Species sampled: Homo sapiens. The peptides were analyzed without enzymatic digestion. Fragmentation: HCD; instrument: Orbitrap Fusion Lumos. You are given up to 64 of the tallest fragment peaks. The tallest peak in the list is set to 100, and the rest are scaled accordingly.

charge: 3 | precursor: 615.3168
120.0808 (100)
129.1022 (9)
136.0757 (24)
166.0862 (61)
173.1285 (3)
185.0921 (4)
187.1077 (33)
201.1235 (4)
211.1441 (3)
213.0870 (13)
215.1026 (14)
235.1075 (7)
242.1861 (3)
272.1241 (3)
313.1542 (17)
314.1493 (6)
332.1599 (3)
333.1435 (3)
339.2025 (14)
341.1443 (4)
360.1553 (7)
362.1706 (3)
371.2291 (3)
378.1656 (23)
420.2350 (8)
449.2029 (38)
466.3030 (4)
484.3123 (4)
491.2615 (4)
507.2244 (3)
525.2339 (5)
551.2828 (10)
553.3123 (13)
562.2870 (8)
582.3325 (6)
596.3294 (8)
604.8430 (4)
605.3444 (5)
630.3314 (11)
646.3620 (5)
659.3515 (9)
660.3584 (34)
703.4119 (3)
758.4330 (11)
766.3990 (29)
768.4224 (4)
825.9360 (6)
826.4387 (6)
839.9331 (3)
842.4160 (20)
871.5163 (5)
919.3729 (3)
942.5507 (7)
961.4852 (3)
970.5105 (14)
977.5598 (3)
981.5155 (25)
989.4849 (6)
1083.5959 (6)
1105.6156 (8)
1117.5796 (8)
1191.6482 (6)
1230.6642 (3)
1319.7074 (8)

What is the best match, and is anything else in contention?
1. DVYAIKPGHPLQPDFF | very strong, 99%

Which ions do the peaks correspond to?
ion	m/z
Imm-F	120.0808
y1	166.0862
b4	449.2029
b12^2	660.3584
a2	187.1077
b14^2	766.3990
b9	981.5155
Imm-Y	136.0757
b3	378.1656
y2	313.1542
b2	215.1026
internal-PLQ	339.2025
internal-PD	213.0870
internal-PGHPLQ	630.3314
internal-PLQPD	551.2828
b5	562.2870
b12	1319.7074
internal-KPGH	420.2350
b11^2	596.3294
internal-YA	235.1075
b3-H2O	360.1553
b11	1191.6482
b8-H2O	826.4387
y4	525.2339
b9^2	491.2615
internal-PD-CO	185.0921
internal-QPD	341.1443
internal-PL	211.1441
b15^2	839.9331
internal-IK	242.1861
y4-H2O	507.2244

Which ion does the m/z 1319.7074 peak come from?
The ion b12 gives the peak at m/z 1319.7074; it corresponds to the first 12 residues (DVYAIKPGHPLQ), charge 1+.